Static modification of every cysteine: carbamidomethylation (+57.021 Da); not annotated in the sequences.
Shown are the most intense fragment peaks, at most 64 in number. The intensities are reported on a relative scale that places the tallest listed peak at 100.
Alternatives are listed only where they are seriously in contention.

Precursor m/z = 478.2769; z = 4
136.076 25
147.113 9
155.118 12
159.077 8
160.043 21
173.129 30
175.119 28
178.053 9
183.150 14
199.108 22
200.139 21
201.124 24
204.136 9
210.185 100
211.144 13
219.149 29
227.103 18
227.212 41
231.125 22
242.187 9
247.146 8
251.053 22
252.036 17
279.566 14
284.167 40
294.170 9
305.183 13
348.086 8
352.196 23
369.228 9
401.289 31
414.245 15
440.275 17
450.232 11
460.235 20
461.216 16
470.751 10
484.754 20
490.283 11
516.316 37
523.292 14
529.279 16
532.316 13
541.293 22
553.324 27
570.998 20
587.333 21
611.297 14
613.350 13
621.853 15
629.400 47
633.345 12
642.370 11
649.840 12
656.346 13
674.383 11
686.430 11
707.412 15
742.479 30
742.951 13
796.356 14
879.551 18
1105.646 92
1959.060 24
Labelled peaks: 173.129 = a2 | 175.119 = y1 | 201.124 = b2 | 401.289 = y3 | 440.275 = y7^2 | 516.316 = y4 | 553.324 = y9^2 | 621.853 = y10^2 | 629.400 = y5 | 742.479 = y6 | 879.551 = y7 | 1105.646 = y9
Possible sequences:
* LSPEIKHPEHLIDILR (secure)
PTMs: none; Calculated mass: 1909.0785 Da; Mass error: -0.0 ppm; Explained intensity: 30%; Organism: Candida albicans; Precursor neutral mass: 1909.078 Da

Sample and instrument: Sample from Candida albicans. The peptides result from digestion with trypsin. Instrument used: Q Exactive.